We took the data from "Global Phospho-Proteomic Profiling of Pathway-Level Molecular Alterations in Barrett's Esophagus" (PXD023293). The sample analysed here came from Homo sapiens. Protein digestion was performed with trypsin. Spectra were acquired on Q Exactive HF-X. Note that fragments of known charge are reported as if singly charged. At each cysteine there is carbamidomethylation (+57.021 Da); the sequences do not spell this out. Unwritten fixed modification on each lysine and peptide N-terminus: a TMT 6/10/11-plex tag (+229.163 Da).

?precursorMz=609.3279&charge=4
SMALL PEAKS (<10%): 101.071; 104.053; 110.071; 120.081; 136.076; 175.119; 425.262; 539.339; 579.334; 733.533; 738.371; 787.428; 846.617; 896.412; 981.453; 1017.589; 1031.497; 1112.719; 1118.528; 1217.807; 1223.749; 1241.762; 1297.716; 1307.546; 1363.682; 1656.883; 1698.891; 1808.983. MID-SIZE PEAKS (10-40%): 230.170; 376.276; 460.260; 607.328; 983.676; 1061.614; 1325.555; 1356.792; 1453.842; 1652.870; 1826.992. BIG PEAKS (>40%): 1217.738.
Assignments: imm(Q) (101.07), imm(M) (104.05), imm(H) (110.07), imm(F) (120.08), intact tag (230.17), y1 (376.28), b2 (460.26), a3 (579.33), b3 (607.33), y2 (733.53), b4 (738.37), y3 (846.62), b6 (981.45), y4 (983.68), y5 (1112.72), y6-H2O (1223.75), y6 (1241.76), y7 (1356.79), y8 (1453.84)
Proposed sequence: TEFMQDPDEEHLKK
Reliability: 99%
Lower-ranked matches: none
Molecular formula: C99[13C]12H175N22[15N]3O33S
Theoretical neutral mass: 2433.2818 Da
Intensity explained: 43%
Backbone bonds with an ion: 11 of 13
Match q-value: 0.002
From protein: PDZ and LIM domain protein 7 (PDLIM7, Q9NR12)
Organism: Homo sapiens
Precursor neutral mass: 2433.282 Da
Peptide ends: one end was not made by the enzyme